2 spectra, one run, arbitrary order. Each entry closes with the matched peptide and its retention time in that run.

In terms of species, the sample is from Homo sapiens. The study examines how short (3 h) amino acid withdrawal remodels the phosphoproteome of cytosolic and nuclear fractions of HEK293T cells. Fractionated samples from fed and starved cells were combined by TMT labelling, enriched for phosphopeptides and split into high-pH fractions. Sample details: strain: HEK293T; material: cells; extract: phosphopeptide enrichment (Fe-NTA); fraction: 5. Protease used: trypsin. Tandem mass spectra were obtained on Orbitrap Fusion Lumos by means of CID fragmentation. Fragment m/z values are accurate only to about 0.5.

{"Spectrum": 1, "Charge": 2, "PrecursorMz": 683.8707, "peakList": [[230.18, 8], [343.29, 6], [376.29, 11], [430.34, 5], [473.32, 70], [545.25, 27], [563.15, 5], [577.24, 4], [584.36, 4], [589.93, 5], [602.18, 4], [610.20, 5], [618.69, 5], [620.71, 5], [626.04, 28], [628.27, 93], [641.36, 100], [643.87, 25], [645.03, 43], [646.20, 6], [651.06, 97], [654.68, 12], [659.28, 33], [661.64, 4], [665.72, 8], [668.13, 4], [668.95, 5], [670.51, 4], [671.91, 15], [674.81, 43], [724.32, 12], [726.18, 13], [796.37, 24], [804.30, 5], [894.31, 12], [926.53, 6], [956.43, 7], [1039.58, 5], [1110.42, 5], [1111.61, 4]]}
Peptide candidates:
1. [+229.1629]-LSDT[+79.9663]PAPK[+229.1629] | 99%
Peaks accounted for:
m/z 376.29: y1
m/z 473.32: y2
m/z 641.36: y4
m/z 343.29: b1
m/z 430.34: b2
m/z 545.25: b3
m/z 726.18: b4
m/z 894.31: b6
m/z 724.32: y5-H3PO4
m/z 804.30: y5-H2O
m/z 926.53: y7-H3PO4
m/z 628.27: b4-H3PO4
m/z 796.37: b6-H3PO4
m/z 674.81: parent-H2O(2+)
RT (min): 22.8

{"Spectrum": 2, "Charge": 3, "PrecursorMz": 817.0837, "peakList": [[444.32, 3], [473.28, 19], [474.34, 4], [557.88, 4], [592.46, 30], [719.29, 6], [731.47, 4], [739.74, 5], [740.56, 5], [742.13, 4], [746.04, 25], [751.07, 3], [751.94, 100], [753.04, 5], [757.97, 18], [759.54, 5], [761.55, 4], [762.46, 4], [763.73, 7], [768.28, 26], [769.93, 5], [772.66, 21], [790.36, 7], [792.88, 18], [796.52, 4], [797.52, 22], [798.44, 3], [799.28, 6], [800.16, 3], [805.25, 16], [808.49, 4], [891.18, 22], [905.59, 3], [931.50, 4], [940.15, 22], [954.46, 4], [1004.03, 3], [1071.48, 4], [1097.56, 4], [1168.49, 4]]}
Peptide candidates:
1. [+229.1629]-VDNQAK[+229.1629]S[+79.9663]PTTTQS[+79.9663]PK[+229.1629] | 95%
Peaks accounted for:
m/z 473.28: y2
m/z 768.28: y4
m/z 1071.48: y7
m/z 1168.49: y8
m/z 444.32: b2
m/z 905.59: b12(2+)
m/z 954.46: y13-H3PO4(2+)
m/z 1097.56: b6-NH3
m/z 592.46: b7-H3PO4(2+)
m/z 742.13: b10-H3PO4(2+)
m/z 792.88: b11-H3PO4(2+)
m/z 940.15: b13-H3PO4(2+)
m/z 474.34: y2 iso1
RT (min): 15.5